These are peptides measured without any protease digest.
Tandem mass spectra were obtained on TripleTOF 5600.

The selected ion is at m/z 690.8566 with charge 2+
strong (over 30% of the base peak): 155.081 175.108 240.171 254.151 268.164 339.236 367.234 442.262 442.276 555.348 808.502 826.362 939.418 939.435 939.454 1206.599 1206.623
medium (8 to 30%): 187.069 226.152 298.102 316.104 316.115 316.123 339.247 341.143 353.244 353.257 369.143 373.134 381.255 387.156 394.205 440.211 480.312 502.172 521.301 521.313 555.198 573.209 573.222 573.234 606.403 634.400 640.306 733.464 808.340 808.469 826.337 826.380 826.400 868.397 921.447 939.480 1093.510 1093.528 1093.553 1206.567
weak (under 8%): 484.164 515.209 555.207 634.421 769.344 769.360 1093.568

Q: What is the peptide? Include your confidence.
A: {"GEEADAPGVIPGIVG": "99%"}

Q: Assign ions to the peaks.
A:
ion	m/z
y2	175.11
b2	187.07
PGV internal	254.15
IPG internal	268.16
b3-H2O	298.10
b3	316.12
DAPG internal	341.14
PGVI internal	367.23
b4-H2O	369.14
b4	387.16
y5	442.26
b5-H2O	484.16
b5	502.17
b6-H2O	555.21
y6	555.35
b6	573.21
b9-H2O	808.34
y9	808.50
b9	826.36
b10-H2O	921.45
b10	939.44
b12	1093.51
b13	1206.60

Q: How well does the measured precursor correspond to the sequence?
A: The theoretical m/z is 690.8539, which gives an error of +3.9 ppm.

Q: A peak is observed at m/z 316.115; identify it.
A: The signal at m/z 316.115 is annotated b3: the first 3 residues (GEE), charge 1+.

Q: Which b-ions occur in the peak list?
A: b2, b3, b4, b5, b6, b9, b10, b12 and b13.